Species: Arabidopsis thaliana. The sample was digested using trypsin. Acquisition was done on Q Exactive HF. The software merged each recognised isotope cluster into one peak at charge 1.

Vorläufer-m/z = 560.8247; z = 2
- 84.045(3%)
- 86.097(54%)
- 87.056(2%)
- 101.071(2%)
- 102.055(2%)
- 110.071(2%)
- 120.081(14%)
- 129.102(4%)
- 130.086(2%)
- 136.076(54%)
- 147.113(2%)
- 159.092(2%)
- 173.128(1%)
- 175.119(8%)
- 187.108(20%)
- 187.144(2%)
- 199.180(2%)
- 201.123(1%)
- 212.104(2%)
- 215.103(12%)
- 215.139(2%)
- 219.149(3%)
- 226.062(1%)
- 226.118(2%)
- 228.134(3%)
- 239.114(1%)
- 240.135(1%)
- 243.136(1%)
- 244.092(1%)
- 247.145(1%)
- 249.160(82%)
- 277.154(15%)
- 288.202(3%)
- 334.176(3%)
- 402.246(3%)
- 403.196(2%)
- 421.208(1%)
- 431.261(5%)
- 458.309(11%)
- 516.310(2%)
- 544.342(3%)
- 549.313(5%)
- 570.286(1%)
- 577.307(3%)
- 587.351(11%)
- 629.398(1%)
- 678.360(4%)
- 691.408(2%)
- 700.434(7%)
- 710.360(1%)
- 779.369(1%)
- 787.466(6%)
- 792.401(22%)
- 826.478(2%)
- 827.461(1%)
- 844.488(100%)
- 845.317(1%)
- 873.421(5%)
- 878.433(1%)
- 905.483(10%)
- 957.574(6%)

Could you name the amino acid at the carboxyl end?
R, that is, arginine.

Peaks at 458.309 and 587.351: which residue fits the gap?
The separation is 129.042, consistent with glutamate (E) at residue mass 129.043.

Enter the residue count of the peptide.
10 residues long.

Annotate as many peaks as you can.
175.119 [y1]; 288.202 [y2]; 458.309 [y4]; 587.351 [y5]; 700.434 [y6]; 787.466 [y7]; 844.488 [y8]; 957.574 [y9]; 277.154 [b2]; 334.176 [b3]; 421.208 [b4]; 826.478 [y8-H2O]; 827.461 [y8-NH3]; 403.196 [b4-H2O]; 249.160 [a2]; 173.128 [internal SI-CO]; 201.123 [internal SI]; 215.139 [internal IE-CO]; 243.136 [internal IE]; 84.045 [Imm-E-H2O]; 86.097 [Imm-L/I]; 102.055 [Imm-E]; 136.076 [Imm-Y]

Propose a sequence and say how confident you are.
1. YIGSIEGLIR 90%

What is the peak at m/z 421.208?
m/z 421.208 is identified as b4, representing the first 4 residues (YIGS), charge 1+.

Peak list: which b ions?
b2, b3 and b4.